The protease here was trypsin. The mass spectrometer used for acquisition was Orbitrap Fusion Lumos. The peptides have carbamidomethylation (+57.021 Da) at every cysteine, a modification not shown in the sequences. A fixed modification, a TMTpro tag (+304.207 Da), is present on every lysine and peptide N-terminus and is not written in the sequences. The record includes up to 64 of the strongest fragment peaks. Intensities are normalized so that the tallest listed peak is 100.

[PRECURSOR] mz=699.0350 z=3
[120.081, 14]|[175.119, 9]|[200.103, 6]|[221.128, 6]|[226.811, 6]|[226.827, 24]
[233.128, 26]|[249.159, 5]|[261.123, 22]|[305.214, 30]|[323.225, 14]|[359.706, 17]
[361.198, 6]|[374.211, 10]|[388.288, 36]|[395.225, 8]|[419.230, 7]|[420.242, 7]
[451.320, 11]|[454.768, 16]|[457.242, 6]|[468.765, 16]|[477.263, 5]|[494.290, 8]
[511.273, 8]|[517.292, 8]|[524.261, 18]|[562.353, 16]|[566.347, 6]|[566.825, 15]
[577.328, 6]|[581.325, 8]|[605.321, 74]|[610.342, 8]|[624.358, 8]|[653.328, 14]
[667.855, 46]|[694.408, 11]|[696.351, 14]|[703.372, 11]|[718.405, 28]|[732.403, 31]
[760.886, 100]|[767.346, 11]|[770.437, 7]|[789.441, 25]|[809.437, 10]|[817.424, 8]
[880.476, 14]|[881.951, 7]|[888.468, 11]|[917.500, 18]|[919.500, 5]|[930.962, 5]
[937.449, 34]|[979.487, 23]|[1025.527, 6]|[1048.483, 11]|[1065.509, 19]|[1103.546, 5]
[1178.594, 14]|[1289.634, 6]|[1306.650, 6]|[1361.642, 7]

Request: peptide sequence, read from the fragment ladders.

Precursor (3+) at m/z 699.0350: neutral mass 2094.083 Da.

y series, read from the C-terminus, beginning at water plus a proton (19.018):
y1 175.119: +156.101 = R
y2 361.198: +186.079 = W
y3 524.261: +163.063 = Y
y5 767.346: +243.085 = a gap that fits D + Q, or E + N, or G + W (order open)
y7 937.449: +170.103 = a gap that fits A + V, or G + L/I (order open)
y8 1065.509: +128.060 = Q
y9 1178.594: +113.085 = L/I
y10 1306.650: +128.056 = Q
Last y ion to MH+: 788.44 = a gap (residues unknown)

b ladder from the N-terminus, baseline proton = 1.007:
b1 420.242: +419.235 = D with the terminal +304.21
b2 477.263: +57.021 = G
b3 605.321: +128.058 = Q
b4 718.405: +113.084 = L/I
b5 789.441: +71.036 = A
b6 917.500: +128.059 = Q

The steps fix DGQLAQLQ[gap 170.103][gap 243.085]YWR, where a mass stands for residues that they leave open. Each L may be isoleucine.

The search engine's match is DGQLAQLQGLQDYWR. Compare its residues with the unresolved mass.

- GL: calculated 170.106, observed 170.103
- QD: calculated 243.086, observed 243.085
Calculated mass 2094.082 Da; observed 2094.083 Da.

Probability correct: 99%
Marked peaks: y1 at 175.119, tag ion at 305.214, y2 at 361.198, b1 at 420.242, b2 at 477.263, y3 at 524.261, a3 at 577.328, b3 at 605.321, b4 at 718.405, y5 at 767.346, b5 at 789.441, b6 at 917.500, y7 at 937.449, y8-NH3 at 1048.483, y8 at 1065.509, y9 at 1178.594, y10-NH3 at 1289.634, y10 at 1306.650